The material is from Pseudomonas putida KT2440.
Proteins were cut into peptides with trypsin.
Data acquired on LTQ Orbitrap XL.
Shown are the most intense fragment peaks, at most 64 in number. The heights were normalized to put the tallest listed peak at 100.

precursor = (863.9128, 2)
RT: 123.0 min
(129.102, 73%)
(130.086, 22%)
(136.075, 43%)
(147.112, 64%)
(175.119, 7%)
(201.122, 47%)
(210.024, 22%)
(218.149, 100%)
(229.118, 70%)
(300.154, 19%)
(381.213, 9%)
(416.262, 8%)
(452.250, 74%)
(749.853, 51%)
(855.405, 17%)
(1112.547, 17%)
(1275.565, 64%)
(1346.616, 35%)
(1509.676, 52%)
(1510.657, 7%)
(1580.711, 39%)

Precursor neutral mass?
The value is 1725.811 Da, the product of (m/z − 1.00728) and 2.

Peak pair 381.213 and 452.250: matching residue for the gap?
The gap equals 71.037 and corresponds to alanine (A), which has a residue mass of 71.037.

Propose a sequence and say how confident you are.
  VEAEWNQRFDAYAK (secure, 99%)

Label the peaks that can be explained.
147.112 is y1, 218.149 is y2, 381.213 is y3, 452.250 is y4, 1112.547 is y9, 749.853 is y12^2+, 229.118 is b2, 300.154 is b3, 1275.565 is b10, 1346.616 is b11, 1509.676 is b12, 1580.711 is b13, 129.102 is y1-H2O, 130.086 is y1-NH3, 201.122 is a2, 855.405 is prec-NH3^2+, 136.075 is imm. Y

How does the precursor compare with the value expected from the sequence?
0.0 ppm, based on a calculated m/z of 863.9128.

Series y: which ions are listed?
y1, y2, y3, y4, y9 and y12.

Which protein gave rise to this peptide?
Transketolase (tktA, Q88D62), residues 302 to 315.

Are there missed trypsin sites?
1 found, after R8.